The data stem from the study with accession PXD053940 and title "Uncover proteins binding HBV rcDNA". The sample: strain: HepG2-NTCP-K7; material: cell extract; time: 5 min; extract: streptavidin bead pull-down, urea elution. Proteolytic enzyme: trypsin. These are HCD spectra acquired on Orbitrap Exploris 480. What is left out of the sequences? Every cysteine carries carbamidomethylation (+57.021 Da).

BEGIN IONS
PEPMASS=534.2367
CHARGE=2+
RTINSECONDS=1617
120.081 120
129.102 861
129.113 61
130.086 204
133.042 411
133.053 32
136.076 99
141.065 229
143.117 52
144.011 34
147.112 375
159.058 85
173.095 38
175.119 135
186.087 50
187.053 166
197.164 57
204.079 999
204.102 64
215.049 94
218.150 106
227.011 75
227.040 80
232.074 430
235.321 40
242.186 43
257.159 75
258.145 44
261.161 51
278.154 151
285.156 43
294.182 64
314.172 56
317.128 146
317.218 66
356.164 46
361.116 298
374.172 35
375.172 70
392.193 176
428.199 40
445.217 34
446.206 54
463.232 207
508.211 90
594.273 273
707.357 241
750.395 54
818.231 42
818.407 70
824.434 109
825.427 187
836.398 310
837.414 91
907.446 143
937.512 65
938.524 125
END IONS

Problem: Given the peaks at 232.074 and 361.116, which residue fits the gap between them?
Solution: The spacing comes out at 129.042. That corresponds to glutamate (E), residue mass 129.043.

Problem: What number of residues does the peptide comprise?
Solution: Its length is 9 residues.

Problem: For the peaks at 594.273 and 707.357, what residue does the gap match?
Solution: The gap is 113.084, which matches leucine or isoleucine (L/I), residue mass 113.084.

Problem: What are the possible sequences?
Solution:
  CAELMANMK | 99%

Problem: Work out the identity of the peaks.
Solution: 204.079 (a_2); 129.102 (y_1-H2O); 232.074 (b_2); 133.042 (a_1); 147.112 (y_1); 836.398 (y_7); 361.116 (b_3); 594.273 (y_5); 707.357 (y_6); 463.232 (y_4); 130.086 (y_1-NH3); 392.193 (y_3); 278.154 (y_2); 317.128 (int MAN); 375.172 (y_3-NH3); 314.172 (int AEL); 446.206 (y_4-NH3); 186.087 (int AN); 356.164 (int ELM-H2O); 374.172 (int ELM); 445.217 (y_8-H2O++)

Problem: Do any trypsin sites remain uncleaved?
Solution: None present.